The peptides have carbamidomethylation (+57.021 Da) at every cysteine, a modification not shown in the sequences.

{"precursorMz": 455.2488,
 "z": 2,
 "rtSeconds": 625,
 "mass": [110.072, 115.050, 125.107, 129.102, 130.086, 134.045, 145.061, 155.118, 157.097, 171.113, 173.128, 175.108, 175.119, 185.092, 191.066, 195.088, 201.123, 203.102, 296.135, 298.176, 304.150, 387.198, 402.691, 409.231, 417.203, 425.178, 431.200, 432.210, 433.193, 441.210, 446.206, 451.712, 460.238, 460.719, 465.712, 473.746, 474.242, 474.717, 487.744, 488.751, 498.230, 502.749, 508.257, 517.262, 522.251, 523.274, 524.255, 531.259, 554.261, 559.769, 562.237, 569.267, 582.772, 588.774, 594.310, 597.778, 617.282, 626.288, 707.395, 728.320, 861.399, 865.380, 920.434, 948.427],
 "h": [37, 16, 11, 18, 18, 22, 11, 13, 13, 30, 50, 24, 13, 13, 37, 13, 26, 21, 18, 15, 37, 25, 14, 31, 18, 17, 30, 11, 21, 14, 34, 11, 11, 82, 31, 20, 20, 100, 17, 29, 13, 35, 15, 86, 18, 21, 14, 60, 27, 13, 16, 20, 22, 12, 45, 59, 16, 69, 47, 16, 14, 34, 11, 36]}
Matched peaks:
175.119: y1 +R
409.231: y3 +PH
523.274: y4 +N
594.310: y5 +A
707.395: y6 +L
203.102: b2 +TT
185.092: b2-H2O
298.176: b3-H2O
175.108: a2
110.072: Imm-H
Candidate sequences: {"TTLANPHR": 0.98}
Mods: none; Share of listed intensity explained: 16%; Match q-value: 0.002; Source protein: Carboxypeptidase s (A0A0F7ST41); Organism: Phaffia rhodozyma

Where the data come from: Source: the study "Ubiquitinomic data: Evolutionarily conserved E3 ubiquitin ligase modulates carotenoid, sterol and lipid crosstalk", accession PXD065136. This sample is of Phaffia rhodozyma origin. Experimental condition: strain: CBS 6938; genotype: wild type; material: cells; time: 12 h culture; extract: K-ε-GG ubiquitin remnant peptide enrichment. Enzyme: trypsin. Spectra were acquired by HCD fragmentation; the instrument was Q Exactive HF-X.